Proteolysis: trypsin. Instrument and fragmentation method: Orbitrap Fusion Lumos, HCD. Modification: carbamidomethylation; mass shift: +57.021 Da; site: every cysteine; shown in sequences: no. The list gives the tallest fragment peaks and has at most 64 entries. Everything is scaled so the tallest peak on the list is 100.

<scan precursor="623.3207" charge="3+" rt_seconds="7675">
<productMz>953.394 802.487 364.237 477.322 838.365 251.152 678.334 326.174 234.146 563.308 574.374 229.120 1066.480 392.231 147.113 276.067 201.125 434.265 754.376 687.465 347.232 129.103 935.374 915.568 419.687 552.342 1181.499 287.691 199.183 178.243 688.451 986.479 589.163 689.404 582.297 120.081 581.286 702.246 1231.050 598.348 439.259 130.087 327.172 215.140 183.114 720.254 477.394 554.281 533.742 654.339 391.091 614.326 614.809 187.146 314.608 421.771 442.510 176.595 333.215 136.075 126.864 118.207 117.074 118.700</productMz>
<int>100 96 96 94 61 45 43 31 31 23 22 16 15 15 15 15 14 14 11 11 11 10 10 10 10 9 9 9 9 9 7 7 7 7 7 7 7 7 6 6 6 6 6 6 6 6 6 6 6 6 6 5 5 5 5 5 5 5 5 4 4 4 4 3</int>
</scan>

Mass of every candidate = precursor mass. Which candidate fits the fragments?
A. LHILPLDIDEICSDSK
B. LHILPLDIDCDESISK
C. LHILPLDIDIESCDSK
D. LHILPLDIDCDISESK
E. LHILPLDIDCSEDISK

B.

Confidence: secure
Fragment matches: y8 953.39, b7 802.49, b3 364.24, b4 477.32, y7 838.37, b2 251.15, y6 678.33, int(PLD) 326.17, y2 234.15, y5 563.31, b5 574.37, int(LD) 229.12, y9 1066.48, y1 147.11, int(DC) 276.07, int(SI) 201.13, y4 434.27, b6 687.47, y3 347.23, y1-H2O 129.10, b8 915.57, y7^2 419.69, y10 1181.50, b5^2 287.69, int(LPLD) 439.26, y1-NH3 130.09, int(SI-H2O) 183.11, int(PLDID) 554.28, y9^2 533.74, b2-H2O^2 117.07